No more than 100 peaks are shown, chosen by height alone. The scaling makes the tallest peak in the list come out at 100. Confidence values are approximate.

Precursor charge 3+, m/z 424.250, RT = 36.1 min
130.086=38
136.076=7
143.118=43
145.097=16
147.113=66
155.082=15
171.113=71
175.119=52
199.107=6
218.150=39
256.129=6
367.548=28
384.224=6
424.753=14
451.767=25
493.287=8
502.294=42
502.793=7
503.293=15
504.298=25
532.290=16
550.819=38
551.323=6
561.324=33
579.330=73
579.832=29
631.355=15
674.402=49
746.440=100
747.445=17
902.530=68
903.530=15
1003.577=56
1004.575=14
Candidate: LGPTGVGKTELAK
Conf.: 99%
Lower-ranked matches: none
Chemical formula: C56H99N15O18; Calculated mass: 1269.7293 Da; Matched intensity: 80%; Cleavages seen: 8 of 12; Observed mass: 1269.728 Da; Specificity: one end was not made by the enzyme; Order taken from the database: G5-V6, G7-K8, T9-L11
Marked peaks:
147.11	y1
218.15	y2
561.32	y5
746.44	y7
902.53	y9
451.77	y9^2+
1003.58	y10
502.29	y10^2+
550.82	y11^2+
367.55	y11^3+
579.33	y12^2+
171.11	b2
130.09	y1-NH3
493.29	y10-H2O^2+
143.12	a2
155.08	GP internal
199.11	PT internal
256.13	GPT internal
502.79	y10^2+ isotope
551.32	y11^2+ isotope
579.83	y12^2+ isotope
747.45	y7 isotope
903.53	y9 isotope
1004.58	y10 isotope

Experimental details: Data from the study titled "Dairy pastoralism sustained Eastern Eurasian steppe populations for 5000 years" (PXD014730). Proteins were cut into peptides with trypsin. The measurements were made on Q Exactive.